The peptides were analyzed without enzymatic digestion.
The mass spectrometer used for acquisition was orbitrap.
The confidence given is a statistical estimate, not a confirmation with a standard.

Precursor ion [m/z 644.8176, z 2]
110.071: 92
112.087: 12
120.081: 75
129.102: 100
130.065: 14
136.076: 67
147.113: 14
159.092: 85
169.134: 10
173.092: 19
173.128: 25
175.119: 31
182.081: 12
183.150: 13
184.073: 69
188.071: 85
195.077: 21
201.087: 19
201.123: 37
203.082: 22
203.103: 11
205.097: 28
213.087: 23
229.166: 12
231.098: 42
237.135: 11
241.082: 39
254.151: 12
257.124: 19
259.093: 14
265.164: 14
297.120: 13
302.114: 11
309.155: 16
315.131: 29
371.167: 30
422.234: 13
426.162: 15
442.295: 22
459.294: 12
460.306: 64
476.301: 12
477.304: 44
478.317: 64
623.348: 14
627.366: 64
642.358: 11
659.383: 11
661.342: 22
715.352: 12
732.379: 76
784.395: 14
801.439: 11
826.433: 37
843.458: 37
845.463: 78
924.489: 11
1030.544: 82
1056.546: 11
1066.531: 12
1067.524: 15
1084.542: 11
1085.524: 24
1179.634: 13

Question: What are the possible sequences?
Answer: EEGQLARVSNW, 99%

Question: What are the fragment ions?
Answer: Imm-W at 159.092, y(9) at 1030.544, y(7) at 845.463, y(6) at 732.379, a(2) at 231.098, b(2)-H2O at 241.082, int. EGQ at 315.131, y(1) at 205.097, y(5) at 661.342, b(4)-H2O at 426.162, b(7) at 784.395, b(2) at 259.093, int. EGQ-H2O at 297.120, y(6)-NH3 at 715.352, Imm-R-NH3 at 112.087, b(10)-H2O at 1066.531, a(10) at 1056.546, b(10) at 1084.542, y(2)-NH3 at 302.114

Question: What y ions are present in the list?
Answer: y1, y5, y6, y7 and y9.

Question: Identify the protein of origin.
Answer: Sphingosine-1-phosphate phosphatase 1 (SGPP1, Q9BX95), residues 116 to 126.